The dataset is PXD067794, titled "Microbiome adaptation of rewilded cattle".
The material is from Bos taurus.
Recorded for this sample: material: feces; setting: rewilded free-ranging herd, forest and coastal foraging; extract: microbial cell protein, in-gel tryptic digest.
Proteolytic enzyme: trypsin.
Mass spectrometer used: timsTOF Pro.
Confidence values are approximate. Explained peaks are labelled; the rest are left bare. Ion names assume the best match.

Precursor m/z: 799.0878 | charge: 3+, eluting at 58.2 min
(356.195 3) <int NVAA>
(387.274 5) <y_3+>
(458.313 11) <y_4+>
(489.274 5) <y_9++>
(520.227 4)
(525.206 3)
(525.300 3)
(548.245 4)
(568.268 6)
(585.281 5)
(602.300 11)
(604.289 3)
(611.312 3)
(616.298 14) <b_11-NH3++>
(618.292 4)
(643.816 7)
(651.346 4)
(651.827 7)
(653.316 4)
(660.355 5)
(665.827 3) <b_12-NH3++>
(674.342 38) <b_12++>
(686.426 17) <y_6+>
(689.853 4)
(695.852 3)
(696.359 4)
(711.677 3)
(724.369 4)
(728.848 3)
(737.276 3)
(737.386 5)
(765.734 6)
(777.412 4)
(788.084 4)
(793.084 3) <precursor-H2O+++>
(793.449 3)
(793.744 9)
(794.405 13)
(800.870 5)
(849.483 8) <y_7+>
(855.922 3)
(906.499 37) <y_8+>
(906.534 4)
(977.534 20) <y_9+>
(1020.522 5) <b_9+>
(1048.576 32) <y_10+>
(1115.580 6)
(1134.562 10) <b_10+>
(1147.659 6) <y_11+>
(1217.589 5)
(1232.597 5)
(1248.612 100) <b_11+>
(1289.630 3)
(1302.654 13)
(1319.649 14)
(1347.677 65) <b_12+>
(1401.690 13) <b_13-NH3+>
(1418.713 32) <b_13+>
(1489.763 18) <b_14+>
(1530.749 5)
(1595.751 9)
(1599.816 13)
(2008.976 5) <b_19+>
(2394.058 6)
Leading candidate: IVVHPSWNSNNVAAGYDIAVLR
Reliability: good
Close rivals: none in contention
Modified residues: none
Molecular formula: C108H167N31O31
Theoretical neutral mass: 2394.2444 Da
Mass error: -1.2 ppm
Bonds covered: 10 of 21
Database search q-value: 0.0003
Taxon: Bos taurus